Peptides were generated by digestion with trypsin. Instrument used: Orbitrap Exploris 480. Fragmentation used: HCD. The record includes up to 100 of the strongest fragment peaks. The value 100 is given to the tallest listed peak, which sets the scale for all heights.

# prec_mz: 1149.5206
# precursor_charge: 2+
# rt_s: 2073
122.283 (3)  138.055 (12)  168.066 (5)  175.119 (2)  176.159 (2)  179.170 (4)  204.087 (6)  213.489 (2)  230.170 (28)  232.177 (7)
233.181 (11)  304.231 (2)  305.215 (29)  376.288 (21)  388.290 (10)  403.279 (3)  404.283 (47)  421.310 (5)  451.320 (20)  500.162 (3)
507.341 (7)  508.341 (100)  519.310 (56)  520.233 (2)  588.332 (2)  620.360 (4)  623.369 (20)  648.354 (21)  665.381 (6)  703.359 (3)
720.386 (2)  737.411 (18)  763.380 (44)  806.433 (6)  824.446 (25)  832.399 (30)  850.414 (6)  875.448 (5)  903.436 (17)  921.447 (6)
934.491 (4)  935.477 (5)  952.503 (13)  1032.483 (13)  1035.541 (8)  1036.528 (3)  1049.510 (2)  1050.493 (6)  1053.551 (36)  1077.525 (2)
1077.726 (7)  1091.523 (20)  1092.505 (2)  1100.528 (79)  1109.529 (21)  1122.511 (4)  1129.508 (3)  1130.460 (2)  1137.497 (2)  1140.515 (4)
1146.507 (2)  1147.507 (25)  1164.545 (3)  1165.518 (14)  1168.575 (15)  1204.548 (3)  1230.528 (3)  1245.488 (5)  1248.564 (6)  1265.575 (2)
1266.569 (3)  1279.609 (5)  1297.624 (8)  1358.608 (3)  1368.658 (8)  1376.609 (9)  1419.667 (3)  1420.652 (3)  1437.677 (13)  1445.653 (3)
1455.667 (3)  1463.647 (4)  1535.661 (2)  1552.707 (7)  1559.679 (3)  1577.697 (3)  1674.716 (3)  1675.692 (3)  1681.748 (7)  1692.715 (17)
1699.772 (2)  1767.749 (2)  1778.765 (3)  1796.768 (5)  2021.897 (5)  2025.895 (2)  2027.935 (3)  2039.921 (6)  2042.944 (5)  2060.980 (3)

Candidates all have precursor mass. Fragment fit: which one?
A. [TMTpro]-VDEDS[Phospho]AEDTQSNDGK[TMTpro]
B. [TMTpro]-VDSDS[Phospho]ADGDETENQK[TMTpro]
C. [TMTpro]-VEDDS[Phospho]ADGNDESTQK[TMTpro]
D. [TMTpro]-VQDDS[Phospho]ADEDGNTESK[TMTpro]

Option A: [TMTpro]-VDEDS[Phospho]AEDTQSNDGK[TMTpro]. Number of matched b and y ions: 17 for A, 4 for B, 7 for C and 2 for D.

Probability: 99%
Labelled peaks: 305.215 intact tag; 376.288 a1; 404.283 b1; 451.320 y1; 508.341 y2; 519.310 b2; 620.360 a3; 623.369 y3; 648.354 b3; 720.386 y4-NH3; 737.411 y4; 763.380 b4; 806.433 y5-H2O; 824.446 y5; 832.399 b5-H3PO4; 903.436 b6-H3PO4; 934.491 y6-H2O; 935.477 y6-NH3; 952.503 y6; 1032.483 b7-H3PO4; 1035.541 y7-H2O; 1036.528 y7-NH3; 1053.551 y7; 1100.528 prec-H3PO4++; 1130.460 b7; 1140.515 prec-H2O++; 1147.507 b8-H3PO4; 1168.575 y8; 1245.488 b8; 1248.564 b9-H3PO4; 1279.609 y9-H2O; 1297.624 y9; 1368.658 y10; 1376.609 b10-H3PO4; 1437.677 y11-H3PO4; 1463.647 b11-H3PO4; 1535.661 y11; 1552.707 y12-H3PO4; 1577.697 b12-H3PO4; 1681.748 y13-H3PO4; 1692.715 b13-H3PO4; 1796.768 y14-H3PO4